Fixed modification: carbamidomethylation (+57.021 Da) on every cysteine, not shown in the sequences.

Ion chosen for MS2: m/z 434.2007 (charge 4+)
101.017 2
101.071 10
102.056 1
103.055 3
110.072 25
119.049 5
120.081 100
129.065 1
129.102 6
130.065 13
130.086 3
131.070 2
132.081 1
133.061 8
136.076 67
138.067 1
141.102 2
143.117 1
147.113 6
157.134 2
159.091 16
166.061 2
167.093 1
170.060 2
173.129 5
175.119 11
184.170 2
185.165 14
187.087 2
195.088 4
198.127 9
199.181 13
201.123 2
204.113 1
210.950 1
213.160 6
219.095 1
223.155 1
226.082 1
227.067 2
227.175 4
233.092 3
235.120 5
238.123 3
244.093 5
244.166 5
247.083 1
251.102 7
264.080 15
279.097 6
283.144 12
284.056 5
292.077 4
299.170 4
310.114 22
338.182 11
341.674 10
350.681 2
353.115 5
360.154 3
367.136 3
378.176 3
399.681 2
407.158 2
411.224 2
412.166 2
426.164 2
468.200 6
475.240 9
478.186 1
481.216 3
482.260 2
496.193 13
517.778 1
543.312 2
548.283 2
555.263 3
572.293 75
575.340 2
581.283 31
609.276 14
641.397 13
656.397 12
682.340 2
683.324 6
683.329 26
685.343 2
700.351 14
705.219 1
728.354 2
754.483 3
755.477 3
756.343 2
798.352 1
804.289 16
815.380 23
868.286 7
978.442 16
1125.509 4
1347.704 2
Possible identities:
1. DGHWLFYDQPHYR: very strong, 99%
Modified residues: none
Monoisotopic mass: 1732.7746 Da
Share of listed intensity explained: 64%
Bonds covered: 10 of 12
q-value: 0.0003
Precursor neutral mass: 1732.774 Da
Fragment ions: 101.071 -> Q immonium; 110.072 -> H immonium; 120.081 -> F immonium; 136.076 -> Y immonium; 159.091 -> W immonium; 167.093 -> internal GH-CO; 175.119 -> y1+; 195.088 -> internal GH; 235.120 -> internal PH; 238.123 -> y3++; 244.093 -> internal DQ; 251.102 -> internal YD-CO; 279.097 -> internal YD; 310.114 -> b3+; 338.182 -> y2+; 350.681 -> y5++; 399.681 -> y6-NH3++; 407.158 -> internal YDQ; 426.164 -> internal FYD; 468.200 -> a4+; 475.240 -> y3+; 478.186 -> b4-H2O+; 481.216 -> y7-NH3++; 496.193 -> b4+; 555.263 -> y4-NH3+; 572.293 -> y4+; 581.283 -> a5+; 609.276 -> b5+; 683.324 -> y5-NH3+; 700.351 -> y5+; 728.354 -> a6+; 756.343 -> b6+; 798.352 -> y6-NH3+; 815.380 -> y6+; 978.442 -> y7+; 1125.509 -> y8+

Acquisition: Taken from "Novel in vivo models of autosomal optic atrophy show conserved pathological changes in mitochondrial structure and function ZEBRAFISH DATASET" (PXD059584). organism=Danio rerio. Proteins were subjected to digestion with trypsin. Instrument: Q Exactive. Where isotope peaks gave a fragment's charge, it was converted to its singly charged m/z.